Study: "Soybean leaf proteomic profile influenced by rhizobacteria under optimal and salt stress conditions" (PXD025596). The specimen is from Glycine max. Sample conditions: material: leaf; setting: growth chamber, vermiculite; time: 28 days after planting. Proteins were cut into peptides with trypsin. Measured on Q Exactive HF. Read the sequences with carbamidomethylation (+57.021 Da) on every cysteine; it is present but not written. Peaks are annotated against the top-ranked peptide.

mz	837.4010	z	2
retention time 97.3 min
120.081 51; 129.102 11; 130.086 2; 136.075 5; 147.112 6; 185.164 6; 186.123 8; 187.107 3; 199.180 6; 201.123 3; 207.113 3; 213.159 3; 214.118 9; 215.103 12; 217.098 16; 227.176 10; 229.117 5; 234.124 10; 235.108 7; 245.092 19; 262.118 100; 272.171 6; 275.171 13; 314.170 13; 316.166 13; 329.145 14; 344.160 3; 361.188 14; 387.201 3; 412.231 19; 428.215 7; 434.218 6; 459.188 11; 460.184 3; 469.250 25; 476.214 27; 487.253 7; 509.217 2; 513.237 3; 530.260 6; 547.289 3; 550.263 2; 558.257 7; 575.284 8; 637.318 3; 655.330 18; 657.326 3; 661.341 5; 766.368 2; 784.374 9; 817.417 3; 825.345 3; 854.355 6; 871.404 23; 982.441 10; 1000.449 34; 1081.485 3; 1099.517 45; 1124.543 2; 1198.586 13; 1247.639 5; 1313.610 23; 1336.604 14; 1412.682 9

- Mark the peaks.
  y1 +K 147.112; y3 +GA 275.171; y4 +H 412.231; y5 +G 469.250; y6 +W 655.330; y7 +E 784.374; y8 +S 871.404; y9 +E 1000.449; y10 +V 1099.517; y10²⁺ 550.263; y11 +V 1198.586; y12 +D 1313.610; y13 +V 1412.682; b2 +FN 262.118; b3 +V 361.188; b4 +D 476.214; b5 +V 575.284; y1-H2O 129.102; y1-NH3 130.086; y2-NH3 201.123; y7-H2O 766.368; y9-H2O 982.441; b2-NH3 245.092; b3-NH3 344.160; b4-NH3 459.188; b5-NH3 558.257; b6-NH3 657.326; a2 234.124; a5 547.289; NV-CO internal 186.123; VD-CO internal 187.107; NV internal 214.118; VD internal 215.103; VE internal 229.117; VDV internal 314.170; NVD internal 329.145; NVDV internal 428.215; SEWG internal 460.184; imm F 120.081

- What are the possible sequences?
  FNVDVVESEWGHGAK - confident, 99%

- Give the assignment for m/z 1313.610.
  The signal at m/z 1313.610 is annotated y12: the last 12 residues (DVVESEWGHGAK), charge 1+.